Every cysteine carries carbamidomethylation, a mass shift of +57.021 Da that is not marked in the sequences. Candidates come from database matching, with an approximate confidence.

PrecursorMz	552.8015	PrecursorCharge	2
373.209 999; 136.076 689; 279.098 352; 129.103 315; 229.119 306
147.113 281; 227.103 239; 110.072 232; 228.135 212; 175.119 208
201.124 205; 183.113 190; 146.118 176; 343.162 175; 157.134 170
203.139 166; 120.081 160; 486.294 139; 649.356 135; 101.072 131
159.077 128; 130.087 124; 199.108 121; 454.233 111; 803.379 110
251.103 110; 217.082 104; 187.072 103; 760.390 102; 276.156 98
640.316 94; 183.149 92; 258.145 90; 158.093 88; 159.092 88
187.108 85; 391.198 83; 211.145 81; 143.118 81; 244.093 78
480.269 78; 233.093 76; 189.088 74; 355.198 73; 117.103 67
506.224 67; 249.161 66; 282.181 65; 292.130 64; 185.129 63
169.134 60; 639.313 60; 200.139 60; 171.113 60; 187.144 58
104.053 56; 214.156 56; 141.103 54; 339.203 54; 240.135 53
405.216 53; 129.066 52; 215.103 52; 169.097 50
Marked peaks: y1+ +K = 147.113; y2+ +E = 276.156; y3+ +P = 373.209; y4+ +L = 486.294; y5+ +Y = 649.356; b2+ +LD = 229.119; y1-H2O+ = 129.103; y1-NH3+ = 130.087; y2-H2O+ = 258.145; y3-H2O+ = 355.198; y6-NH3+ = 760.390; a2+ = 201.124; int. DVQ = 343.162; int. VQY = 391.198; int. QYL = 405.216; int. DVQY = 506.224; Q immonium = 101.072; Y immonium = 136.076
Candidates:
* LDVQYLPEK (prob. 99%)
Formula: C51H81N11O16
Precursor mass error: +2.0 ppm
Share of listed intensity explained: 46%
Cleavages seen: 6 of 8
Protein's organism: Neurospora crassa
Observed mass: 1103.588 Da

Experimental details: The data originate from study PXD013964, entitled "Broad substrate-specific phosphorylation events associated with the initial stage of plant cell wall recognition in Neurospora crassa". The sample was sourced from Neurospora crassa. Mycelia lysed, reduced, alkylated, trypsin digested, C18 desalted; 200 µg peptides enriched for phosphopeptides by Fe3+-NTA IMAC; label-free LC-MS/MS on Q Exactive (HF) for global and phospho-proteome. The protease used was trypsin.